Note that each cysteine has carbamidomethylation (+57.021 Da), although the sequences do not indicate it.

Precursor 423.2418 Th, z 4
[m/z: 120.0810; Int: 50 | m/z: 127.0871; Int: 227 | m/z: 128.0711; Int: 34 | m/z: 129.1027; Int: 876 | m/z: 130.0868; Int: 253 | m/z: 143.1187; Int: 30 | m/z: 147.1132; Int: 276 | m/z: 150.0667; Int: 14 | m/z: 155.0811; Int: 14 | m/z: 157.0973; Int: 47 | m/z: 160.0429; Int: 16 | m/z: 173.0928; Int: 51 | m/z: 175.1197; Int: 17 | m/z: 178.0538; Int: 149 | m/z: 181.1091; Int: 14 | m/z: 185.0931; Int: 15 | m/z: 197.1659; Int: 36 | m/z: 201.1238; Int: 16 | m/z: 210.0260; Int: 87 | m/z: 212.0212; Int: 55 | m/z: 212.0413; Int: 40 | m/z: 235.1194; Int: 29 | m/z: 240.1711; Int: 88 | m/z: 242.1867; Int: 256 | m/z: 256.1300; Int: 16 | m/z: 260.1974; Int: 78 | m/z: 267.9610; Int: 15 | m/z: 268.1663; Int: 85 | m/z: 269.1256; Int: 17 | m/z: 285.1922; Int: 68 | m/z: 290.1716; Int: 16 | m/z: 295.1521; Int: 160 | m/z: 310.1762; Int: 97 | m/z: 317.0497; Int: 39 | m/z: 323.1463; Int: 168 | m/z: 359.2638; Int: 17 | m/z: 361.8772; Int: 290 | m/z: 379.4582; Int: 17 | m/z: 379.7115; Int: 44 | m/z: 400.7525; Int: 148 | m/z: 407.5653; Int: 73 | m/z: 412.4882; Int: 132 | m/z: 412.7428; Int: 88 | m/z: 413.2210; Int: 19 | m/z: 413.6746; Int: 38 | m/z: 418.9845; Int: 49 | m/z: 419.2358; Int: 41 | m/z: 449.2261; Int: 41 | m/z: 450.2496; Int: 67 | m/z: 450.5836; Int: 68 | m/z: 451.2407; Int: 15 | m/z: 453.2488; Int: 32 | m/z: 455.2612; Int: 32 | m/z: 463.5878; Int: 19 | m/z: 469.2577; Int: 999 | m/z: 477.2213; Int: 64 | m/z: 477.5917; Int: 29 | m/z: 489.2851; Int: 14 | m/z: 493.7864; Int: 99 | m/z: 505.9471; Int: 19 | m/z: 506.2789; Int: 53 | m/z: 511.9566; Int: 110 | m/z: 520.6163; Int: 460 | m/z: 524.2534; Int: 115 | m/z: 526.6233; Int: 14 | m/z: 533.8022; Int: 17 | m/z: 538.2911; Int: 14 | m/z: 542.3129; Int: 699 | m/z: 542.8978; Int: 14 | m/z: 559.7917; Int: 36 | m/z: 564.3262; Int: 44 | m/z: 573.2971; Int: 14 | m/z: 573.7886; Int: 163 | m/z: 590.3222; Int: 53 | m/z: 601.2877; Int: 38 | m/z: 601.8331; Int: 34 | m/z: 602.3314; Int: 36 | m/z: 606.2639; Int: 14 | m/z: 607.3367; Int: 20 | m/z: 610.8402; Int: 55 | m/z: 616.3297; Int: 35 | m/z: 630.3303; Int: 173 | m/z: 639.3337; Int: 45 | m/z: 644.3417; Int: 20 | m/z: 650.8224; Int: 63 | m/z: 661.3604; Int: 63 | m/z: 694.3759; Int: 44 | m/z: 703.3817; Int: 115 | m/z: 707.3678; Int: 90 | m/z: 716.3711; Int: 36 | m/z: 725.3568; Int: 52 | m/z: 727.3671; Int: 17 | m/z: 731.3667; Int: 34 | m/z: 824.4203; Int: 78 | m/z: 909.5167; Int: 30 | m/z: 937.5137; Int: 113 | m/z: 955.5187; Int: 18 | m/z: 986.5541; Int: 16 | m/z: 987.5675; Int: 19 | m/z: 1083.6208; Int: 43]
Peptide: [Carbamyl]-LKGGAHPGEGRVEVLK
How sure: 60%
Also possible: LK[Carbamyl]GGAHPGEGRVEVLK 25%; anything else 15%
Organism: Homo sapiens | Observed mass: 1688.938 Da
Identified fragments (first sequence): int(PG-CO) = 127.0871, a1 = 129.1027, y1-NH3 = 130.0868, y1 = 147.1132, int(PG) = 155.0811, b1 = 157.0973, int(HP) = 235.1194, y2-H2O = 242.1867, y2 = 260.1974, b2-NH3 = 268.1663, b2 = 285.1922, int(GGAH) = 323.1463, y3 = 359.2638, y10(3+) = 361.8772, y7(2+) = 400.7525, y11(3+) = 407.5653, p-NH3(4+) = 418.9845, p-NH3(4+) 13C = 419.2358, y13(3+) = 450.2496, y13(3+) 13C = 450.5836, b5-NH3 = 453.2488, y14(3+) = 469.2577, b14(3+) = 477.5917, y9(2+) = 493.7864, y15(3+) = 511.9566, y10-NH3(2+) = 533.8022, y10(2+) = 542.3129, y11-NH3(2+) = 602.3314, b6 = 607.3367, y11(2+) = 610.8402, y14-H2O(2+) = 694.3759, y14(2+) = 703.3817, b14-NH3(2+) = 707.3678, y9 = 986.5541, y10 = 1083.6208

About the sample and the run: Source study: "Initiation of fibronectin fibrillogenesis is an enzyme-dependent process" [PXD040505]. Source organism: Homo sapiens. The protease here was trypsin. Fragmentation was carried out by HCD.